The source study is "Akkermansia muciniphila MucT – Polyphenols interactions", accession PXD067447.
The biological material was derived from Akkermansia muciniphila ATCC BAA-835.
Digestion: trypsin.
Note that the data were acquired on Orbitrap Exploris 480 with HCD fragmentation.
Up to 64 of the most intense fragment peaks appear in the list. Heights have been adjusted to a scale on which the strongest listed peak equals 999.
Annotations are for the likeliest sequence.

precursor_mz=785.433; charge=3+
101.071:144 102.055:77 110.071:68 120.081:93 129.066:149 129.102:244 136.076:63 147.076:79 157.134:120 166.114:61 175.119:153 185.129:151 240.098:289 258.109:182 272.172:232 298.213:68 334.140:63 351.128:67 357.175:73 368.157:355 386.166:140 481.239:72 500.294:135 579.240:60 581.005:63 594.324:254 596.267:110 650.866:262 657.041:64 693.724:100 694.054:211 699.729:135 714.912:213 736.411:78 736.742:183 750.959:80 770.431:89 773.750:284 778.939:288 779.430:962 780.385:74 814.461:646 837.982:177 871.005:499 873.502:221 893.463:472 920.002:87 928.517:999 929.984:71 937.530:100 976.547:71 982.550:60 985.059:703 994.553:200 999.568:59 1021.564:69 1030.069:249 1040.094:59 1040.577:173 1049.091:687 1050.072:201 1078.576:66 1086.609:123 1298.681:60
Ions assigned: 175.119 is y1 +R | 166.114 is y2++ +R | 500.294 is y8++ | 594.324 is y10++ +GM | 650.866 is y11++ +I | 714.912 is y12++ +K | 778.939 is y13++ +Q | 814.461 is y14++ +A | 871.005 is y15++ +L | 928.517 is y16++ +D | 985.059 is y17++ +L | 657.041 is y17+++ | 1049.091 is y18++ +Q | 699.729 is y18+++ | 258.109 is b2 +EQ | 386.166 is b3 +Q | 982.550 is y8-NH3 | 770.431 is y13-NH3++ | 920.002 is y16-NH3++ | 976.547 is y17-NH3++ | 1040.577 is y18-NH3++ | 240.098 is b2-H2O | 368.157 is b3-H2O | 481.239 is b4-H2O | 596.267 is b5-H2O | 780.385 is b7-H2O | 102.055 is a1 | 779.430 is prec-H2O+++ | 157.134 is int(LA-CO) | 185.129 is int(LA) | 357.175 is int(QLD) | 101.071 is imm(Q)
Suggested sequence: EQQLDLAQKIGMPVEVIMRR
Est. probability: 0.99
Mods: none
Formula: C101H176N30O30S2
Calculated monoisotopic mass: 2353.2610 Da
Intensity explained: 66%
Bond coverage: 12 of 19
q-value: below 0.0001
From protein: Pyruvate, phosphate dikinase (Amuc_1974, B2UNS1)
Observed mass: 2353.277 Da